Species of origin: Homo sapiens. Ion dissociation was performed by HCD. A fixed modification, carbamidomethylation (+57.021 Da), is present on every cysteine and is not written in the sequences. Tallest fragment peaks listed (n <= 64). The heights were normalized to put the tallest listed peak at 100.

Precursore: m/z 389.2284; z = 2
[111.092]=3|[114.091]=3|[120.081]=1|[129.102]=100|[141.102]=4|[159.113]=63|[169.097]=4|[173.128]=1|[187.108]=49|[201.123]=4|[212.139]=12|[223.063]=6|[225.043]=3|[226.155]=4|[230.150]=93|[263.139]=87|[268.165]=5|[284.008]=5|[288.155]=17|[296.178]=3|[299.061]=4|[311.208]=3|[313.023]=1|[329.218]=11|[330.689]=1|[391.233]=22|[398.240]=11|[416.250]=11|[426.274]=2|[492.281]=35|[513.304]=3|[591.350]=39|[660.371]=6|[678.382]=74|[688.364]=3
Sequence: VSVTKPF
Confidence: very strong, 99%
Modified residues: none
Molecular formula: C37H60N8O10
Calculated monoisotopic mass: 776.4432 Da
Precursor error: -1.3 ppm
Matched intensity: 79%
Bond coverage: 5 of 6
Source protein: Kit ligand (KITLG, P21583)
Position in protein: 177-183
Species: Homo sapiens
Peak annotations:
- imm. F, 120.081
- a2, 159.113
- b2-18, 169.097
- VT-28 internal, 173.128
- b2, 187.108
- VT internal, 201.123
- TK-18 internal, 212.139
- KP internal, 226.155
- TK internal, 230.150
- y2, 263.139
- b3-18, 268.165
- SVT internal, 288.155
- y5^2, 296.178
- VTK-18 internal, 311.208
- VTK internal, 329.218
- y6-18^2, 330.689
- y3, 391.233
- SVTK internal, 416.250
- VTKP internal, 426.274
- y4, 492.281
- y5, 591.350
- y6-18, 660.371
- y6, 678.382